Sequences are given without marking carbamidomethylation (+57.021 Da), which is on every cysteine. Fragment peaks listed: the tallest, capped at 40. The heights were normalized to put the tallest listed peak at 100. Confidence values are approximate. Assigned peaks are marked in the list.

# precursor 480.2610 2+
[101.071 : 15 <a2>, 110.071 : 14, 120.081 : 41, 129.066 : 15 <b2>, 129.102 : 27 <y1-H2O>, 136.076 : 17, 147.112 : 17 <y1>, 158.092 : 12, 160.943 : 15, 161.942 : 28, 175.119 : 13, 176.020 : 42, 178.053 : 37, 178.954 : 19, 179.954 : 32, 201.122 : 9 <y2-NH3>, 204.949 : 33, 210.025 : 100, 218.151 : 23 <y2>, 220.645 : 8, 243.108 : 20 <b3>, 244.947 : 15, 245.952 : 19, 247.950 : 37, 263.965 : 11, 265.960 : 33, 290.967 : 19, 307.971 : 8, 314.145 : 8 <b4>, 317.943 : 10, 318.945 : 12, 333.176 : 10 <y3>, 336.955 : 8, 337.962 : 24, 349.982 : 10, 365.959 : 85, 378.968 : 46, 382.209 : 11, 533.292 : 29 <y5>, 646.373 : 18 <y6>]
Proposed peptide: GANAISLDAK (confidence 99%)
Modifications: none; Elemental formula: C40H70N12O15; Precursor error: -1.0 ppm; Intensity explained: 20%; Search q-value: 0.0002; Measured neutral mass: 958.507 Da; Residues the ladder does not order: G1-A2, S6-L7

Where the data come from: Enzyme used for proteolysis: trypsin. Measured on Orbitrap Fusion. Note that fragments of known charge are reported as if singly charged.